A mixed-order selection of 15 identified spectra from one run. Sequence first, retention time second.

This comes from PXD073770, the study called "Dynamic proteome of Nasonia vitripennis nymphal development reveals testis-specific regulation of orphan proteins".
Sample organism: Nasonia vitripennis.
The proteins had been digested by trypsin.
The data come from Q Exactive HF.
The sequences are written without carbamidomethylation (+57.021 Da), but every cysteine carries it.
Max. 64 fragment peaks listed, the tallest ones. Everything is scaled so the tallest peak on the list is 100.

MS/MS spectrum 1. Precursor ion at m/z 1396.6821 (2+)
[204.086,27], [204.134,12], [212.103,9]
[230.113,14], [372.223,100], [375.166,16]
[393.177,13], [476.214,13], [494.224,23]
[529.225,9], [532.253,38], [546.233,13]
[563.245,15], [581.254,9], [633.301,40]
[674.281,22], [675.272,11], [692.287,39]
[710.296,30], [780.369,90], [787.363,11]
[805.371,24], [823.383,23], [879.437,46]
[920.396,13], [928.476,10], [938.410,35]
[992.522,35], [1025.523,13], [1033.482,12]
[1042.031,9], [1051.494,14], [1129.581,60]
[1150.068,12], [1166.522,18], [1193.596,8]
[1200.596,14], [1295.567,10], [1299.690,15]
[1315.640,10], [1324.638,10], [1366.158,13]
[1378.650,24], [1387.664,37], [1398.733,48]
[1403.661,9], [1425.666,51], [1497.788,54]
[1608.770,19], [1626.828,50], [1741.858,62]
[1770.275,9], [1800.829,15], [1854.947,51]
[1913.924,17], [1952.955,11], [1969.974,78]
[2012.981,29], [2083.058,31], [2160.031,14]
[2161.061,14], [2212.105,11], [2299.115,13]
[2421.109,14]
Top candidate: YTQTSEIDLDETPGIHLVFTCPAGK
Confidence: 99%
Competing matches: -
Peak annotations: 372.22 y4 | 780.37 y7 | 1969.97 y18 | 1741.86 y16 | 1129.58 y10 | 1497.79 y14 | 1854.95 y17 | 1626.83 y15 | 879.44 y8 | 633.30 y6 | 692.29 b6-H2O | 532.25 y5 | 1387.66 prec-H2O++ | 938.41 b8 | 992.52 y9 | 2083.06 y19 | 710.30 b6 | 2012.98 b18 | 805.37 b7-H2O | 823.38 b7 | 494.22 b4 | 1166.52 b10 | 1913.92 b17 | 375.17 b3-H2O | 1800.83 b16 | 1299.69 y12 | 563.25 b5-H2O | 1051.49 b9 | 230.11 TQ internal | 2160.03 b19 | 2421.11 b21 | 1200.60 y22++ | 393.18 b3 | 920.40 b8-H2O | 2299.12 y21 | 476.21 b4-H2O | 1150.07 y21++ | 204.13 y2 | 1033.48 b9-H2O | 1952.96 y18-NH3 | 2212.11 y20 | 1295.57 b11 | 1042.03 y19++ | 212.10 TQ-H2O internal | 581.25 b5
tR = 79.3 min

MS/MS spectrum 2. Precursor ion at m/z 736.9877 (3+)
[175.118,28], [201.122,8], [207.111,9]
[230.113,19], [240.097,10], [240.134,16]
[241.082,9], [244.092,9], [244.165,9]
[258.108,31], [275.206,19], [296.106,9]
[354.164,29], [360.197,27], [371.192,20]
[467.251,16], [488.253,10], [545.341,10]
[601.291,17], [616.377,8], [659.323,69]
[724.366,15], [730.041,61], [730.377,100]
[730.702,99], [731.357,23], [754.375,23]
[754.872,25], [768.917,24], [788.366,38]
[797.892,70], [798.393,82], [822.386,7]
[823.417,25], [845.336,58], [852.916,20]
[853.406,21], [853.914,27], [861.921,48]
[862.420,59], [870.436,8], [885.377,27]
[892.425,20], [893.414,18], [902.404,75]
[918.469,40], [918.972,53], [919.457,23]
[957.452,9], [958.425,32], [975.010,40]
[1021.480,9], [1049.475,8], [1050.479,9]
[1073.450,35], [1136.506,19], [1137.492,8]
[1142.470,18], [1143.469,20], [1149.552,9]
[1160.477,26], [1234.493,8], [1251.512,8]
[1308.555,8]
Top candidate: NDRSEQDLDSFNEGNQGQR
Confidence: 99%
Competing matches: -
Peak annotations: 902.40 y8 | 659.32 y6 | 845.34 b7 | 788.37 y7 | 1073.45 b9 | 958.43 b8 | 175.12 y1 | 885.38 y8-NH3 | 360.20 y3 | 1160.48 b10 | 1143.47 b10-NH3 | 1136.51 y10 | 1142.47 b10-H2O | 488.25 y4 | 1050.48 y9 iso1 | 1234.49 y11-NH3 | 1251.51 y11 | 1049.48 y9
tR = 31.5 min

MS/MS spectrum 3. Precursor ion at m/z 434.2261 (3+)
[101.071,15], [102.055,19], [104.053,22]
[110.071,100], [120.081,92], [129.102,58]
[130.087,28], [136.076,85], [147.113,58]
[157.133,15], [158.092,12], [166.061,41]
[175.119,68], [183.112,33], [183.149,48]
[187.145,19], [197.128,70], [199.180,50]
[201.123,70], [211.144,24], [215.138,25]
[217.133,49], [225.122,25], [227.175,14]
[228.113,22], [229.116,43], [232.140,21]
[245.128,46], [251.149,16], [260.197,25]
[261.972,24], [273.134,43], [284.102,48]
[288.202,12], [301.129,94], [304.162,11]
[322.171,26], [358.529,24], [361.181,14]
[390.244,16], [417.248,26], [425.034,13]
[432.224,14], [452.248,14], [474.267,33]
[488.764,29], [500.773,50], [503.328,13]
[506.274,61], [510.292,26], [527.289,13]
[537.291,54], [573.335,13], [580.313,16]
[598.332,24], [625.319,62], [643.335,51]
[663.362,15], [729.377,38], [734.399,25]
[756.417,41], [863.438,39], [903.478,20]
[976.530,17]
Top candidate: YHPFLHSLMR
Confidence: 99%
Competing matches: -
Peak annotations: 110.07 immonium H | 301.13 b2 | 120.08 immonium F | 136.08 immonium Y | 175.12 y1 | 625.32 y5-H2O | 506.27 y4 | 643.34 y5 | 500.77 y8++ | 245.13 y4-NH3++ | 756.42 y6 | 322.17 y5++ | 104.05 immonium M | 903.48 y7 | 452.25 y7++ | 158.09 y1-NH3
Probable second peptide in the scan: LDPLEACISRK (3+), giving 147.11 y1 | 229.12 b2 | 390.24 y3 | 503.33 y4 | 663.36 y5 | 734.40 y6 | 863.44 y7 | 976.53 y8
tR = 42.8 min

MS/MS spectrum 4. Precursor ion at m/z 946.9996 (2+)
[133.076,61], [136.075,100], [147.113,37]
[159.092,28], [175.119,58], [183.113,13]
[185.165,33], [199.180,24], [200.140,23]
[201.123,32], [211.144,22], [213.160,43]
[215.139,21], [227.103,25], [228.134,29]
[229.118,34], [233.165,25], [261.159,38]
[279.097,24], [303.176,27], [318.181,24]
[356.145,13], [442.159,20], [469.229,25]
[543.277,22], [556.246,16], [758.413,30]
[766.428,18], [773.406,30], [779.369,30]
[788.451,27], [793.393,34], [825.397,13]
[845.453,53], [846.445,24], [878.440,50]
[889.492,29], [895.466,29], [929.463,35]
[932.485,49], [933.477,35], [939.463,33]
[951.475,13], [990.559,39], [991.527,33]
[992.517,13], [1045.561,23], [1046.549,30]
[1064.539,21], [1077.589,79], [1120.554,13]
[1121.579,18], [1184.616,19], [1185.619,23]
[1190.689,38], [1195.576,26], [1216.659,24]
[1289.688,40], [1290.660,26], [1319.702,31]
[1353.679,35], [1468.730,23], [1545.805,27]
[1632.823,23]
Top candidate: IFSPEELSTTLSSVVAGR
Confidence: 99%
Competing matches: -
Peak annotations: 1077.59 y11 | 175.12 y1 | 990.56 y10 | 261.16 b2 | 1190.69 y12 | 1319.70 y13 | 773.41 y15++ | 228.13 VAG internal | 303.18 y3 | 1545.81 y15 | 788.45 y8 | 469.23 PEEL internal | 233.17 a2 | 1632.82 y16 | 356.15 PEE internal
tR = 86.1 min

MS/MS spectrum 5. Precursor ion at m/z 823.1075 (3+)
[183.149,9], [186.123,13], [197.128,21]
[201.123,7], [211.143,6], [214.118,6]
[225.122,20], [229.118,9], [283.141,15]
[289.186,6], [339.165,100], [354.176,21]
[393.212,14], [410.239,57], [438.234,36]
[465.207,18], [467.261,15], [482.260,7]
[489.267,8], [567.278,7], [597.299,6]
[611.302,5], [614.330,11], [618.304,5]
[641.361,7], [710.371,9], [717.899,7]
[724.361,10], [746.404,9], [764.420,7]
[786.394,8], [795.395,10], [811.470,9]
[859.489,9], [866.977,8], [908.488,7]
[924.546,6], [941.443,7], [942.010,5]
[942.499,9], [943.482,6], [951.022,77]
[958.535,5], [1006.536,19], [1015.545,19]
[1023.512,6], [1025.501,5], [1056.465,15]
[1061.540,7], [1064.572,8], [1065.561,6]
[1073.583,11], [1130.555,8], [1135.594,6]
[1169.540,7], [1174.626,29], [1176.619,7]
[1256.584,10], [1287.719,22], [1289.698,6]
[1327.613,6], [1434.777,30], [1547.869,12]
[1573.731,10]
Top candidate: [-17.0265]-QINVEPANALFLTDVIKEAEAAK
Confidence: 99%
Competing matches: -
Peak annotations: 339.17 b3 | 951.02 y18++ | 410.24 a4 | 438.23 b4 | 1434.78 y13 | 1174.63 y11 | 1287.72 y12 | 354.18 PANA internal | 197.13 a2 | 225.12 b2 | 1015.55 y19++ | 1006.54 y19-H2O++ | 467.26 PANAL internal | 283.14 PAN internal | 186.12 NV-CO internal | 1547.87 y14 | 614.33 PANALF internal | 1073.58 y10 | 746.40 y7 | 859.49 y8 | 942.50 y18-NH3++ | 229.12 VE internal | 866.98 y16++ | 489.27 y5 | 567.28 b5 | 717.90 y13++ | 201.12 y2-NH3 | 214.12 NV internal | 289.19 y3 | 618.30 y6 | 942.01 y18-H2O++
tR = 89.8 min

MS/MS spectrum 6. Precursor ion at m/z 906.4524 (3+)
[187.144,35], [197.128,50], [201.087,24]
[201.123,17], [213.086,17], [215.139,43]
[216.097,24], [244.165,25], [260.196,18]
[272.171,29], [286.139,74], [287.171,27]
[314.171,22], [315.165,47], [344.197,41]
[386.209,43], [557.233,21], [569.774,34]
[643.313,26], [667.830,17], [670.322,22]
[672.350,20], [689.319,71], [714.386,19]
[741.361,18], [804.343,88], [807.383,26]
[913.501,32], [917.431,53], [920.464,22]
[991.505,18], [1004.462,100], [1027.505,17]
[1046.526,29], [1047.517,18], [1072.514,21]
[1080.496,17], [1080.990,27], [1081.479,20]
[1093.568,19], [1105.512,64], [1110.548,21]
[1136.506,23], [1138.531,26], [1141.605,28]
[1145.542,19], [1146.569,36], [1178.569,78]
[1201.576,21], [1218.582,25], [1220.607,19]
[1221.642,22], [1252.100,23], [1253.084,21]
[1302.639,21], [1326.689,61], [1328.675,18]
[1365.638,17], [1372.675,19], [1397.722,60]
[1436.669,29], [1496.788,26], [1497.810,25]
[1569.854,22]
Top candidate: ITFPDCLAIHIAM[+15.9949]LTSLDSTDNPR
Confidence: 90%
Competing matches: -
Peak annotations: 1004.46 y9 | 804.34 y7 | 1178.57 y21++ | 689.32 y6 | 1105.51 y10 | 917.43 y8 | 197.13 b2-H2O | 215.14 b2 | 386.21 y3 | 344.20 b3-H2O | 1146.57 y21-CH4SO++ | 187.14 a2 | 272.17 y2 | 1436.67 y13 | 1218.58 y11 | 1252.10 y22++ | 670.32 PDCLAI internal | 1201.58 y11-NH3 | 1302.64 y23++ | 1072.51 y19++ | 1372.68 y13-CH4SO | 741.36 b13-H2O++ | 201.12 SL internal | 213.09 PD internal | 1365.64 y12
tR = 85.0 min

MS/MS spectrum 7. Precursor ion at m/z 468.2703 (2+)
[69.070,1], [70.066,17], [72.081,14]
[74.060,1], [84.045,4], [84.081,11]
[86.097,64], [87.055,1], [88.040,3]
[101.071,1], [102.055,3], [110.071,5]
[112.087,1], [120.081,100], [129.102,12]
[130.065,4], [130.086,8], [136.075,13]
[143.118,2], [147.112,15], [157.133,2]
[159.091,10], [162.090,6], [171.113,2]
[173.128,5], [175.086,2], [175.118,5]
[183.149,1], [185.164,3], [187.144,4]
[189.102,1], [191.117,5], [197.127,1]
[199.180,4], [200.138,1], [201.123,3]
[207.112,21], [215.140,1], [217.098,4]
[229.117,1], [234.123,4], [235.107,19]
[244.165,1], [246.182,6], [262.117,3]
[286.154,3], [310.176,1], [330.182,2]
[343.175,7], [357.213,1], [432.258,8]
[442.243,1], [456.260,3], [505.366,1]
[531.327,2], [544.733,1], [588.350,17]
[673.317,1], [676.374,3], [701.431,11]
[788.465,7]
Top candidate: FSIGVWVK
Confidence: 99%
Competing matches: -
Peak annotations: 120.08 immonium F | 86.10 immonium L/I | 207.11 a2 | 235.11 b2 | 588.35 y5 | 147.11 y1 | 72.08 immonium V | 129.10 y1-H2O | 701.43 y6 | 84.08 immonium K-NH3 | 159.09 immonium W | 130.09 y1-NH3 | 432.26 y3 | 788.47 y7 | 343.18 GVW internal | 246.18 y2 | 173.13 SI-CO internal | 217.10 b2-H2O | 201.12 SI internal | 286.15 VW internal | 456.26 IGVW internal | 171.11 IG internal | 143.12 IG-CO internal | 531.33 y4 | 330.18 b3-H2O | 357.21 SIGV internal | 442.24 GVWV internal
tR = 73.7 min

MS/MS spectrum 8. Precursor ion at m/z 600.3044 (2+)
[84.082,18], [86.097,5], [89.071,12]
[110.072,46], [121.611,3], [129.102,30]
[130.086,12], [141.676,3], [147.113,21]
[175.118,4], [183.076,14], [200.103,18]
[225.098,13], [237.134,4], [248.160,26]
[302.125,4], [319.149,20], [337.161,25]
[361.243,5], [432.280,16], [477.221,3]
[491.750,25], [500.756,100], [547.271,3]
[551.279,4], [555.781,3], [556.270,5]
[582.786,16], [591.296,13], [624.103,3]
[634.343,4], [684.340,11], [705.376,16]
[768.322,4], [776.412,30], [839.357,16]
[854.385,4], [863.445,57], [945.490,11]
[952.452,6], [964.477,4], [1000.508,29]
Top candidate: AQHSAASDALTK
Confidence: 99%
Competing matches: -
Peak annotations: 500.76 y10++ | 863.45 y9 | 110.07 immonium H | 129.10 y1-H2O | 776.41 y8 | 1000.51 y10 | 248.16 y2 | 337.16 b3 | 491.75 y10-H2O++ | 147.11 y1 | 319.15 b3-H2O | 200.10 b2 | 84.08 immonium K-NH3 | 705.38 y7 | 432.28 y4 | 839.36 b9 | 183.08 b2-NH3 | 591.30 prec-H2O++ | 225.10 HS internal | 130.09 y1-NH3 | 952.45 b10 | 361.24 y3 | 556.27 y11-NH3++ | 86.10 immonium L/I | 768.32 b8 | 634.34 y6 | 555.78 y11-H2O++ | 477.22 b5-H2O
tR = 12.1 min

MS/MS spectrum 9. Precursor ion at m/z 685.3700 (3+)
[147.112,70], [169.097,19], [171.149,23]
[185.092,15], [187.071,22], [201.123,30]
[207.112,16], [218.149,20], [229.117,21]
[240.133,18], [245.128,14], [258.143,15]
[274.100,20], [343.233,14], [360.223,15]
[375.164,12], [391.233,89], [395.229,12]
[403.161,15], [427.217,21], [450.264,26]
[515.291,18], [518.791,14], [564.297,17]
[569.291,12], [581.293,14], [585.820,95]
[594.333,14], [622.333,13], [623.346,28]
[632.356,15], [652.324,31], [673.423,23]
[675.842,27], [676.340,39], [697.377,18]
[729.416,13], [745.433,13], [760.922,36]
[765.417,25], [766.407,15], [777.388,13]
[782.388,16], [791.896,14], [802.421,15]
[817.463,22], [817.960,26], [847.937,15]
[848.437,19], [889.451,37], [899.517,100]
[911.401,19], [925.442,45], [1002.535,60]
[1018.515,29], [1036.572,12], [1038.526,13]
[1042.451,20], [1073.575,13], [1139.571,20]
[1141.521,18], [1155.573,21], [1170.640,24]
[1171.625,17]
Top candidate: ADSFLKDQLHPESLIAAAK
Confidence: 99%
Competing matches: -
Peak annotations: 899.52 y9 | 147.11 y1 | 760.92 y14++ | 201.12 y2-NH3 | 1018.52 b9 | 623.35 y17+++ | 450.26 y9++ | 817.96 y15++ iso1 | 673.42 y7 | 817.46 y15++ | 187.07 b2 | 1155.57 b10 | 427.22 PESL internal | 218.15 y2 | 274.10 b3 | 848.44 b15++ iso1 | 782.39 b14-H2O++ | 403.16 b4-H2O | 847.94 b15++ | 360.22 y4 | 518.79 y10++ | 594.33 y16+++ | 569.29 b10-H2O++ | 1036.57 y10
tR = 64.5 min

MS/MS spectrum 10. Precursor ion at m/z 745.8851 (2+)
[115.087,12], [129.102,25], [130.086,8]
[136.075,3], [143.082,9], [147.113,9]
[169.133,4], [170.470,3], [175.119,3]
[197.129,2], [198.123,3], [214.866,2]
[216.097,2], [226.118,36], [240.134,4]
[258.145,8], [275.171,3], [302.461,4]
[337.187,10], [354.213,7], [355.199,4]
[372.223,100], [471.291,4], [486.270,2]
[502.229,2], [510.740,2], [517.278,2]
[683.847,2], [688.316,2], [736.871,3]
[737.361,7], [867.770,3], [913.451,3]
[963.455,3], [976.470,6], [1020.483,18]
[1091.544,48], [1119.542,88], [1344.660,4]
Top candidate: LTRDEANYGVPQK
Confidence: 99%
Competing matches: -
Peak annotations: 372.22 y3 | 1119.54 b10 | 1091.54 a10 | 226.12 PQ internal | 129.10 y1-H2O | 1020.48 b9 | 147.11 y1 | 258.15 y2-NH3 | 130.09 y1-NH3 | 737.36 prec-NH3++ | 354.21 b3-NH3 | 471.29 y4 | 1344.66 b12 | 355.20 y3-NH3 | 275.17 y2 | 136.08 immonium Y | 198.12 PQ-CO internal | 736.87 prec-H2O++ | 963.46 b8 | 486.27 b4 | 197.13 b2-H2O | 510.74 b9++ | 502.23 b9-NH3++
tR = 23.8 min

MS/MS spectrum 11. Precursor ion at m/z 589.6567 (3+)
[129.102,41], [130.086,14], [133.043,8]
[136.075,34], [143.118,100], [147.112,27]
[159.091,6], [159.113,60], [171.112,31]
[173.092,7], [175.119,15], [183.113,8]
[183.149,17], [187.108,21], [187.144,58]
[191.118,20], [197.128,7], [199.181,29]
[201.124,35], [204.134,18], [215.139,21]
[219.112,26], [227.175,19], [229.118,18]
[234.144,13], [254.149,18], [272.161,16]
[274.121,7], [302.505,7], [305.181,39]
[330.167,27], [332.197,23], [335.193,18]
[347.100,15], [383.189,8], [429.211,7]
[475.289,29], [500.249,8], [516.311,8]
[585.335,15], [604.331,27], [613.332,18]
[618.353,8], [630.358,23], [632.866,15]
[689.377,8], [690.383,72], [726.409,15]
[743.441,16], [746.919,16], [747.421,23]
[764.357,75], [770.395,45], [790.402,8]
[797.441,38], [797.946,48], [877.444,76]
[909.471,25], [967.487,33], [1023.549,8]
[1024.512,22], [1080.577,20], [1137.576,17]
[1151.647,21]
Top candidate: FALLANLFLCEGITGK
Confidence: 99%
Competing matches: -
Peak annotations: 877.44 y8 | 764.36 y7 | 129.10 y1-H2O | 305.18 y3 | 201.12 y4-NH3++ | 475.29 y5 | 604.33 y6 | 147.11 y1 | 219.11 b2 | 630.36 b6 | 332.20 b3 | 1024.51 y9 | 187.11 y2-NH3 | 191.12 a2 | 613.33 b6-NH3 | 254.15 GIT-H2O internal | 204.13 y2 | 743.44 b7 | 272.16 GIT internal | 347.10 CEG internal | 726.41 b7-NH3 | 130.09 y1-NH3 | 516.31 b5 | 133.04 immonium C(cam)
tR = 88.8 min

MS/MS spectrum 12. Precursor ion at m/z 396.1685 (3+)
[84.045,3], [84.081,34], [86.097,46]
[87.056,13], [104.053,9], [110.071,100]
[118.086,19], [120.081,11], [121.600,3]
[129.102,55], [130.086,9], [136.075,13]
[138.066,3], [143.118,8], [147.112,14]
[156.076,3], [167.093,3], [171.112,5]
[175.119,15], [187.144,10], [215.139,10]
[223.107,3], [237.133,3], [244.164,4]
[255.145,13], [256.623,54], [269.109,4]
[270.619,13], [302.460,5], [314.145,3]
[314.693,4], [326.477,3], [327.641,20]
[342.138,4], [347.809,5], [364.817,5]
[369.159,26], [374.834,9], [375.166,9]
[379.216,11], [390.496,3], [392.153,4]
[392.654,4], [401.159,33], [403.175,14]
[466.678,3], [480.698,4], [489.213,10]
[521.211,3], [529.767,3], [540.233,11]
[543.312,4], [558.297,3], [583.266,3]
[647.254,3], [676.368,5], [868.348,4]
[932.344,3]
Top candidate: MRDHNM[+15.9949]MHV
Confidence: 95%
Competing matches: MRDHNMM[+15.9949]HV (5%)
Peak annotations (best match): 110.07 immonium H | 401.16 b6++ | 327.64 b5++ | 118.09 y1 | 403.18 b3 | 87.06 immonium N | 255.15 y2 | 270.62 b4++ | 540.23 b4 | 104.05 immonium M | 374.83 prec-CH4SO+++ | 375.17 prec-CH4SO+++ iso1 | 868.35 b7-CH4SO | 392.15 b6-H2O++ | 390.50 prec-NH3+++ | 583.27 y5-CH4SO | 932.34 b7 | 466.68 b7++ | 647.25 y5 | 237.13 y2-H2O
tR = 12.3 min

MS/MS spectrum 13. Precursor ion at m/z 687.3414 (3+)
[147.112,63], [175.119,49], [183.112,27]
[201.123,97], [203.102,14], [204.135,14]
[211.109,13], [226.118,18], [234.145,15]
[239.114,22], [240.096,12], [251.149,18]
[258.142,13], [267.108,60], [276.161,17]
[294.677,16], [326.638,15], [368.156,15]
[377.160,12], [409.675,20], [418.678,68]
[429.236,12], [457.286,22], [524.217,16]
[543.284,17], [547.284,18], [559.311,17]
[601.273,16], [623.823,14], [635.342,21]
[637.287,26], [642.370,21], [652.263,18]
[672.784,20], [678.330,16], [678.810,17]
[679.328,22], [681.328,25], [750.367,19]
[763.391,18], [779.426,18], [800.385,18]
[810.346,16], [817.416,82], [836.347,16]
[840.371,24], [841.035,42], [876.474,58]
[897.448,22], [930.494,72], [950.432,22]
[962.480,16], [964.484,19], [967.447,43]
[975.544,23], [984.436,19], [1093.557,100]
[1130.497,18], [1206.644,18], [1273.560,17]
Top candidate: HEEQQTTLYINDREVGK
Confidence: 99%
Competing matches: -
Peak annotations: 1093.56 y9 | 817.42 y7 | 930.49 y8 | 418.68 b7-H2O++ | 147.11 y1 | 267.11 b2 | 967.45 b8 | 681.33 prec-H2O+++ | 950.43 b8-NH3 | 897.45 y15++ | 679.33 b11++ | 239.11 a2 | 800.39 y7-NH3 | 1206.64 y10 | 652.26 b5 | 547.28 y9++ | 1130.50 b9 | 836.35 b7-H2O | 294.68 y5++ | 524.22 b4 | 326.64 b5++ | 368.16 a3 | 203.10 TT internal | 204.14 y2 | 377.16 b6++
tR = 31.2 min

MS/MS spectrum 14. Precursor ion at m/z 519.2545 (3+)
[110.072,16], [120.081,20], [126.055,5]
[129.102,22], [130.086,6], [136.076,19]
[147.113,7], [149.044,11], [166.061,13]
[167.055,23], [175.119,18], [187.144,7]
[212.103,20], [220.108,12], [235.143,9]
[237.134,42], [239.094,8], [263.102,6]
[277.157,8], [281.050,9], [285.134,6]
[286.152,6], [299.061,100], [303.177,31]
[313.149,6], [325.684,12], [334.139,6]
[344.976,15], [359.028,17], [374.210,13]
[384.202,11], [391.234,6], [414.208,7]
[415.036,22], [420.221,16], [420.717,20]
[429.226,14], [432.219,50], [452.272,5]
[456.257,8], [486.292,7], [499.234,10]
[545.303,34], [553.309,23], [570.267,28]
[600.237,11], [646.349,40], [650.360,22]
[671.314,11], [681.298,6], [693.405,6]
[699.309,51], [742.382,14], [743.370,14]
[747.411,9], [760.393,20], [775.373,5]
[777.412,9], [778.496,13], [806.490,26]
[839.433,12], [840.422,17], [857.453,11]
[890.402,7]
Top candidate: VHFDAEPNTLEQR
Confidence: 99%
Competing matches: -
Peak annotations: 699.31 b6 | 432.22 y3 | 237.13 b2 | 646.35 y5 | 545.30 y4 | 303.18 y2 | 570.27 b5 | 212.10 PN internal | 420.72 y7-NH3++ | 120.08 immonium F | 760.39 y6 | 175.12 y1 | 840.42 y7-NH3 | 420.22 y7-H2O++ | 110.07 immonium H | 742.38 y6-H2O | 743.37 y6-NH3 | 429.23 y7++ | 839.43 y7-H2O | 671.31 a6 | 857.45 y7 | 384.20 b3 | 499.23 b4 | 414.21 y3-H2O | 681.30 b6-H2O | 286.15 y2-NH3 | 263.10 FD internal | 334.14 FDA internal | 313.15 PNT internal | 285.13 HF internal
tR = 38.9 min

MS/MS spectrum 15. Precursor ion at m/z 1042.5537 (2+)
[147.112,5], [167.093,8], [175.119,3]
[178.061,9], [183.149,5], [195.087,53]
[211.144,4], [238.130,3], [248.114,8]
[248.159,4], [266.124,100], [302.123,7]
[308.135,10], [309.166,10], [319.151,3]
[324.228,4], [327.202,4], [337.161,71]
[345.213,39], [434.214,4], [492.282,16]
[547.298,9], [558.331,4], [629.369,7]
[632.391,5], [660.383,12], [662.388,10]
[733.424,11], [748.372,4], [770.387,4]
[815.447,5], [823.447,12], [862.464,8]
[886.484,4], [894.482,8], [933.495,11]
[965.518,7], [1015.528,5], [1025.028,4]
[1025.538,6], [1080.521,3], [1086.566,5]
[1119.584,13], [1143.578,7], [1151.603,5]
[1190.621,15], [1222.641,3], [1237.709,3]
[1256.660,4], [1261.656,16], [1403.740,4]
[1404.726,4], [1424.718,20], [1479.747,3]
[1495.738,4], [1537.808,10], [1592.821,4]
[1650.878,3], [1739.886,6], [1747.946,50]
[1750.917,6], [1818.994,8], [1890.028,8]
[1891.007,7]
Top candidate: GHAAPILYAAWAEAGLFPTK
Confidence: 99%
Competing matches: -
Peak annotations: 266.12 b3 | 337.16 b4 | 195.09 b2 | 1747.95 y16 | 345.21 y3 | 1424.72 y13 | 492.28 y4 | 1261.66 y12 | 1190.62 y11 | 1119.58 y10 | 660.38 b7 | 823.45 b8 | 933.50 y9 | 733.42 y7 | 1537.81 y14 | 309.17 a4 | 662.39 y6 | 547.30 b6 | 167.09 a2 | 1818.99 y17 | 1890.03 y18 | 894.48 b9 | 248.11 b3-H2O | 862.46 y8 | 629.37 PILYAA internal | 965.52 b10 | 1739.89 b17 | 632.39 a7 | 183.15 PI-CO internal | 1151.60 b11 | 147.11 y1 | 211.14 PI internal | 324.23 PIL internal | 434.21 b5 | 558.33 PILYA internal | 327.20 y3-H2O | 248.16 y2 | 1592.82 b16 | 319.15 b4-H2O | 1650.88 y15 | 1222.64 b12 | 1479.75 b15 | 238.13 a3
tR = 82.7 min